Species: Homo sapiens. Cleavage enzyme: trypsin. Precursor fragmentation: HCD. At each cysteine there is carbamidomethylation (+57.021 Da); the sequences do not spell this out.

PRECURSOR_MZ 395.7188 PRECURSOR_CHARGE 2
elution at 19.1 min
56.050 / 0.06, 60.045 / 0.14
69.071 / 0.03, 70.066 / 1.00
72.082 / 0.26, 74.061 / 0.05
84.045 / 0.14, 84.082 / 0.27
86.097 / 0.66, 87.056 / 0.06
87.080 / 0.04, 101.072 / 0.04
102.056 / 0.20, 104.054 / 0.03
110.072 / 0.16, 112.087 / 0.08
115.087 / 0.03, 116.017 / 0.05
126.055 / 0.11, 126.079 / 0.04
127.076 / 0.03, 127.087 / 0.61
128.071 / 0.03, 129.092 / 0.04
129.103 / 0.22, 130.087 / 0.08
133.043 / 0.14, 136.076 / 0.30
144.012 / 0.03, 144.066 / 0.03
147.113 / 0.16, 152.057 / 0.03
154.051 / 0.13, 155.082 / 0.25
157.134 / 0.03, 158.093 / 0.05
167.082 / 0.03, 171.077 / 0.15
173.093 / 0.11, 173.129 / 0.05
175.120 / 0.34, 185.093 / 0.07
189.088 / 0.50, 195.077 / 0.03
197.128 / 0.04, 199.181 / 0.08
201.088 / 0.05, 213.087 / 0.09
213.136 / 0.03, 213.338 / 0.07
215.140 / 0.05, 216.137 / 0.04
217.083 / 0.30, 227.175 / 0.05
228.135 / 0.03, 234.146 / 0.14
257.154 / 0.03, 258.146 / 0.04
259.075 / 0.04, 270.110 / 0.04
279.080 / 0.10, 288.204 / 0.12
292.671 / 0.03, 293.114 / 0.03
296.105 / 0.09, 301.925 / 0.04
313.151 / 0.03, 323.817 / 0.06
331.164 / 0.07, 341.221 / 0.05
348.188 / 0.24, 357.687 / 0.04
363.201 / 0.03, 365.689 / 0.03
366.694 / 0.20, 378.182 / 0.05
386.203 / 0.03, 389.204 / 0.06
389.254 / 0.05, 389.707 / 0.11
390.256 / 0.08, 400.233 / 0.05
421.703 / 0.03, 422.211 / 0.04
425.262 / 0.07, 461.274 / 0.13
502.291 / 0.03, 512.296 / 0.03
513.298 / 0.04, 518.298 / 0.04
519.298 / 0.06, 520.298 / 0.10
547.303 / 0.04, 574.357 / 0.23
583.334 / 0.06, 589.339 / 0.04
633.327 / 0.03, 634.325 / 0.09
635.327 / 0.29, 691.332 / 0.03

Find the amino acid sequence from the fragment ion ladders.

The precursor's neutral mass is 789.423 Da, given m/z 395.7188 and charge 2+.

y ladder from the C-terminus, baseline water + proton = 19.018:
y1 147.113: +128.095 = K
y2 234.146: +87.033 = S
y3 348.188: +114.042 = N
y4 461.274: +113.086 = L/I
y5 574.357: +113.083 = L/I
Interval from the last y ion to the full peptide (MH+): 216.07 = a gap (could be D + T, or E + S, in either order)

Result: (216.07 Da)LLNSK, incomplete where a mass is shown. Leu and Ile weigh the same, so both are written L.

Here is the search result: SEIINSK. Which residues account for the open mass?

216.07 Da is SE, whose residues add up to 216.075.
Peptide mass: 789.423 Da (calculated).

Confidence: confident
Peak assignments: 60.045 is a1, 84.045 is E-H2O immonium, 84.082 is K-NH3 immonium, 86.097 is L/I immonium, 87.056 is N immonium, 102.056 is E immonium, 129.103 is y1-H2O, 130.087 is y1-NH3, 147.113 is y1, 189.088 is a2, 216.137 is y2-H2O, 217.083 is b2, 234.146 is y2, 331.164 is y3-NH3, 341.221 is IIN internal, 348.188 is y3, 461.274 is y4, 574.357 is y5